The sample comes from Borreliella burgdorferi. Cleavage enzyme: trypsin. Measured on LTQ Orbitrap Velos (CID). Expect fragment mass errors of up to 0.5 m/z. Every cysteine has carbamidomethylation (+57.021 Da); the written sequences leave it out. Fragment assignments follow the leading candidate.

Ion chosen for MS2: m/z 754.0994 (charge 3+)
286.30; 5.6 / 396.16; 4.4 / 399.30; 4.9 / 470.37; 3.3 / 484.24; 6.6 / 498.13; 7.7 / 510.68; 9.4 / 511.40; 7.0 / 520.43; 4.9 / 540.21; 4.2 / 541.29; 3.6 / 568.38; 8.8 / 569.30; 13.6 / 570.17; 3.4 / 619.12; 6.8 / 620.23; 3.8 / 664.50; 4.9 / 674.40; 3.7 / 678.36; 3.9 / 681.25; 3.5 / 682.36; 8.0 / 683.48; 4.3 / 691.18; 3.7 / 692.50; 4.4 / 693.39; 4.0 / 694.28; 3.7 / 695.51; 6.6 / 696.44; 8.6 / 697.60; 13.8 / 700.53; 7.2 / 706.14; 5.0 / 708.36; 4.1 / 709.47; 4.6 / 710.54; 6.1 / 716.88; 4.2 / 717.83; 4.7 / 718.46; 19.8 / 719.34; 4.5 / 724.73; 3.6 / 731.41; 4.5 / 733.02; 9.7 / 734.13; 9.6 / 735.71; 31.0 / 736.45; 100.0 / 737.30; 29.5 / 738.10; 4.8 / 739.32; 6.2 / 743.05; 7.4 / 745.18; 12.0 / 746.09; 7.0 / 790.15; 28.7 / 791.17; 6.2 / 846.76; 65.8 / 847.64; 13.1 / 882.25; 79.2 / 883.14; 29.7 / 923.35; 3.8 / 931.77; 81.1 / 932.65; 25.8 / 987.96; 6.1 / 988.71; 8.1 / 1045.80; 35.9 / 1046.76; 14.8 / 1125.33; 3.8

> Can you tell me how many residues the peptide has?
Length: 21 residues.

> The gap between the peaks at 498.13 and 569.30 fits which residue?
The match is alanine (A): gap 71.17, residue mass 71.04.

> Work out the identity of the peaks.
b3 at 286.30; b4 at 399.30; b5 at 498.13; y10^2 at 568.38; b6 at 569.30; b6 13C at 570.17; y11^2 at 619.12; b7 at 682.36; b7 13C at 683.48; y19^3 at 697.60; y13^2 at 733.02; y14^2 at 790.15; y15^2 at 846.76; y16^2 at 882.25; y17^2 at 931.77; y19^2 at 1045.80

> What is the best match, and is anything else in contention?
GIDIVAINDLTDPKTLAHLLK
ID confidence: confident, 99%

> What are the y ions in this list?
y10, y11, y13, y14, y15, y16, y17 and y19.